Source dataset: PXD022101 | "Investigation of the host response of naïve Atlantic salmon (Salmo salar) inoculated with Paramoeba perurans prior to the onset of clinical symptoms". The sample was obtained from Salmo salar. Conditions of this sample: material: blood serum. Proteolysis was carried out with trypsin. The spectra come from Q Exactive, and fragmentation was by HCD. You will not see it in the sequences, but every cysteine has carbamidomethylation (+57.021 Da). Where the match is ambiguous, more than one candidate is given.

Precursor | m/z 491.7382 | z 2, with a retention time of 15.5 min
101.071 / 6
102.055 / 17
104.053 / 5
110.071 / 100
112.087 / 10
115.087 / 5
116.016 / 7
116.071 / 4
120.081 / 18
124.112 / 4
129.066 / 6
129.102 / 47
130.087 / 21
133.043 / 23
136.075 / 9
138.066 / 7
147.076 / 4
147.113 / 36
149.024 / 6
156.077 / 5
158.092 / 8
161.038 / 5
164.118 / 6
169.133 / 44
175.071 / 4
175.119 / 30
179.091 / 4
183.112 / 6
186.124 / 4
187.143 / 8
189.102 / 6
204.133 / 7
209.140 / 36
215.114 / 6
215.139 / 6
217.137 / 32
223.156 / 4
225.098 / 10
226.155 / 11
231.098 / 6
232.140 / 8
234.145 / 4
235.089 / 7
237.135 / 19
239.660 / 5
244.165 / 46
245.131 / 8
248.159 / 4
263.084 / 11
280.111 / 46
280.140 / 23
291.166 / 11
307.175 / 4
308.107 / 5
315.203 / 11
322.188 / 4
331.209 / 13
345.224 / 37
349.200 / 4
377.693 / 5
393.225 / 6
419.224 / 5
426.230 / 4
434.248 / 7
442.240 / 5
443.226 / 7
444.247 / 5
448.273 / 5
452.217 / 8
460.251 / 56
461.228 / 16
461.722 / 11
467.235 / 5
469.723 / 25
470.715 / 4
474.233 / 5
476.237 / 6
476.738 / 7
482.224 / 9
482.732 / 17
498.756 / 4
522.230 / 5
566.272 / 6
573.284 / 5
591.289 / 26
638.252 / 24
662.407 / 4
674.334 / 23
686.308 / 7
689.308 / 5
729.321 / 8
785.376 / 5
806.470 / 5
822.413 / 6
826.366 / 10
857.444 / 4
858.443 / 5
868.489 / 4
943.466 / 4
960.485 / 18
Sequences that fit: {"HVTYDLGR + a sodium ion in place of a proton (+21.982 Da) (site open)": "likely"}
Neutral mass: 981.462 Da
Peak assignments: {"y1+": 175.119, "y2+": 232.140, "y3+": 345.224, "b2+": 237.135, "b5+": 638.252, "y1-NH3+": 158.092, "y2-NH3+": 215.114, "y6-NH3+": 729.321, "a2+": 209.140, "parent-H2O++": 482.732, "imm. H": 110.071, "imm. R-NH3": 112.087, "imm. Y": 136.075}